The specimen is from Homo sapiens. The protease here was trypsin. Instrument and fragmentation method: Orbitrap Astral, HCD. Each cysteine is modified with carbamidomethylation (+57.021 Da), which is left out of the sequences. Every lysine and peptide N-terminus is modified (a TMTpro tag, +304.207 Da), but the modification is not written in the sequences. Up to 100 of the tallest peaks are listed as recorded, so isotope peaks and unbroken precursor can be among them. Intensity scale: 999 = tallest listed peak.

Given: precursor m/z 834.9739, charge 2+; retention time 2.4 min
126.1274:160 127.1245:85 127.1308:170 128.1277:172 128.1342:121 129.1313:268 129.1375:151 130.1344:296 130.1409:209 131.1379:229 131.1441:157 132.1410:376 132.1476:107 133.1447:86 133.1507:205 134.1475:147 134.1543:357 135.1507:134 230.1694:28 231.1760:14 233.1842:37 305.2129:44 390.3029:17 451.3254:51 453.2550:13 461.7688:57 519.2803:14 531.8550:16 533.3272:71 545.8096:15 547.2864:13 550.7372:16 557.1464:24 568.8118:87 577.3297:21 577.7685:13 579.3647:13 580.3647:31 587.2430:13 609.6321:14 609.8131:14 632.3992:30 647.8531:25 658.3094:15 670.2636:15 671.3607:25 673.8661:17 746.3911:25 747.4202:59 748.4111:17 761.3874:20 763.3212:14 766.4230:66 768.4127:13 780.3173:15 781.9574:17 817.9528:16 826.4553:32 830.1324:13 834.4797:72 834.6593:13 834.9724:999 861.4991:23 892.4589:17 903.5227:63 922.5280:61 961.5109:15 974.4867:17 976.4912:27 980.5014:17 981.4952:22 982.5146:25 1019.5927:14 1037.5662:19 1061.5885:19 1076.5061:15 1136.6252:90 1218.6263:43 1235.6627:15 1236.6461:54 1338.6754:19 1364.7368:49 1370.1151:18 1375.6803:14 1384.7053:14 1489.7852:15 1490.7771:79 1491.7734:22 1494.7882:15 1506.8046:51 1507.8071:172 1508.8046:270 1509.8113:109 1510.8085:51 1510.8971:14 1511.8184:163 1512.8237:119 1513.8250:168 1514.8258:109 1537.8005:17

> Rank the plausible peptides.
IDVDRGEEK, firm

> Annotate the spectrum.
- tag reporter, 126.1274
- tag reporter, 127.1245
- tag reporter, 127.1308
- tag reporter, 128.1277
- tag reporter, 128.1342
- tag reporter, 129.1313
- tag reporter, 129.1375
- tag reporter, 130.1344
- tag reporter, 130.1409
- tag reporter, 131.1379
- tag reporter, 131.1441
- tag reporter, 132.1410
- tag reporter, 132.1476
- tag reporter, 133.1447
- tag reporter, 133.1507
- tag reporter, 134.1475
- tag reporter, 134.1543
- tag reporter, 135.1507
- tag ion, 305.2129
- a1, 390.3029
- y1, 451.3254
- y5-NH3++, 453.2550
- y5++, 461.7688
- y6++, 519.2803
- b2, 533.3272
- y7++, 568.8118
- y2, 580.3647
- b8++, 609.8131
- b3, 632.3992
- b4, 747.4202
- y4-H2O, 748.4111
- y4, 766.4230
- precursor-NH3++, 826.4553
- precursor++, 834.9724
- b5, 903.5227
- y5, 922.5280
- y6, 1037.5662
- y7, 1136.6252
- b8, 1218.6263

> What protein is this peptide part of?
Aquaporin-4 (AQP4, P55087), residues 302 to 310.

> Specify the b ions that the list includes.
b2, b3, b4, b5 and b8.